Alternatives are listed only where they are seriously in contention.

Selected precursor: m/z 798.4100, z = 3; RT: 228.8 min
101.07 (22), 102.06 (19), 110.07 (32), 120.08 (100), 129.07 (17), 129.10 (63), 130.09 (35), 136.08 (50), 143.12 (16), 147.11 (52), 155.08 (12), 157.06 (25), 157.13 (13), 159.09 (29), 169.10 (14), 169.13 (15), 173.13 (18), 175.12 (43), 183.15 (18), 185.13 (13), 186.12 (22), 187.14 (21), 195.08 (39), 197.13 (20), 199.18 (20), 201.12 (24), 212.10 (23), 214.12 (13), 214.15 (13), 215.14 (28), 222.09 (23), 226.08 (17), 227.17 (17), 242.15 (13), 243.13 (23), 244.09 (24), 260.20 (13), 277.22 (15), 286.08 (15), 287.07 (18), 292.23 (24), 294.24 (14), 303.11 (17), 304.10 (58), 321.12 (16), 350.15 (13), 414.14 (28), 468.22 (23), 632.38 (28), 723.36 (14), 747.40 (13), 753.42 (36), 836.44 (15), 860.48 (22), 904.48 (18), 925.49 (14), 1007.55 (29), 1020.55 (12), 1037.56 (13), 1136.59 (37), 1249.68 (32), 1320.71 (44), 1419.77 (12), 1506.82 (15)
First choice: (carb)-QMQLENVSVALEFLDRESIK selected as M+1
How sure: tentative, 60%
Alternative assignments: (carb)-QMQLEN(deam)VSVALEFLDRESIK - doubtful, 15%; (carb)-Q(deam)MQLENVSVALEFLDRESIK - doubtful, 10%
Annotation for the leading candidate:
m/z 101.07: Q immonium
m/z 102.06: E immonium
m/z 120.08: F immonium
m/z 129.10: y1-18
m/z 130.09: y1-17
m/z 147.11: y1
m/z 260.20: y2
m/z 286.08: b2-17
m/z 303.11: b2
m/z 414.14: b3-17
m/z 632.38: y5
m/z 747.40: y6
m/z 860.48: y7
m/z 1007.55: y8
m/z 1136.59: y9
m/z 1249.68: y10
m/z 1320.71: y11
m/z 1506.82: y13

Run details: Origin (species): Homo sapiens. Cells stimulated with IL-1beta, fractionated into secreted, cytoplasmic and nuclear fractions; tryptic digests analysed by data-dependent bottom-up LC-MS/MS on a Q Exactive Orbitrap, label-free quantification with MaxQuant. Conditions of this sample: strain: HUVEC (primary human umbilical vein endothelial cells); material: endothelial cells; treatment: interleukin 1-beta; extract: nuclear protein fraction; method: label-free DDA, Q Exactive. The digest was prepared with trypsin. Acquired with HCD fragmentation.